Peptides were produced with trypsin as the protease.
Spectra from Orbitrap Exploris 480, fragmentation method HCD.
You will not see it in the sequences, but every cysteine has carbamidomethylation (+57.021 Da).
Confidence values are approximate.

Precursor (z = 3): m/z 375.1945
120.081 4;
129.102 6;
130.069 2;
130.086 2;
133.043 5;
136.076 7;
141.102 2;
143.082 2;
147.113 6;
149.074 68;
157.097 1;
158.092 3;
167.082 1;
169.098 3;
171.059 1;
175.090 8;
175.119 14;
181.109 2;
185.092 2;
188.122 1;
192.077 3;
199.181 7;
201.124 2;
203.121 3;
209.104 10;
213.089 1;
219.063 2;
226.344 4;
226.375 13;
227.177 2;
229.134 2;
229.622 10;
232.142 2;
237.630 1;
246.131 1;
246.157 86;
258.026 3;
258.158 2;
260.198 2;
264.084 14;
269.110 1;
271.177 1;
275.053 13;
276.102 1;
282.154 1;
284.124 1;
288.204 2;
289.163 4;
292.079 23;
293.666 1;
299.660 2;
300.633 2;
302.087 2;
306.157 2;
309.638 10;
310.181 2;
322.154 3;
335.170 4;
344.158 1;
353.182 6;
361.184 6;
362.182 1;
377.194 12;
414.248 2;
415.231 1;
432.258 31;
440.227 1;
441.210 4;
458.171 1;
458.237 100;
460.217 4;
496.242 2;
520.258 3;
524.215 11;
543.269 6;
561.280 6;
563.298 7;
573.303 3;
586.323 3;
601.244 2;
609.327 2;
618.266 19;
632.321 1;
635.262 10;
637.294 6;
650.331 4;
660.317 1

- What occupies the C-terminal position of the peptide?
  R, that is, arginine.

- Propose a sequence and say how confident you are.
  AHPAPSMGSLR
Conf.: 0.99

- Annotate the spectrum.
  {"y1-NH3": 158.092, "y1": 175.119, "a2": 181.109, "y3++": 188.122, "b2": 209.104, "b5++": 237.630, "y2-NH3": 271.177, "internal-SMG": 276.102, "y5++": 282.154, "y2": 288.204, "b3": 306.157, "internal-PAPS": 353.182, "b4": 377.194, "y4-H2O": 414.248, "y4-NH3": 415.231, "y4": 432.258, "y9++": 458.237, "b6-H2O": 543.269, "b6": 561.280, "y5": 563.298, "y6-H2O": 632.321, "y6": 650.331}

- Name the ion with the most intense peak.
  m/z 458.237 is due to y9++, that is, the last 9 residues (PAPSMGSLR), charge 2+.

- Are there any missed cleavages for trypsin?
  It has none.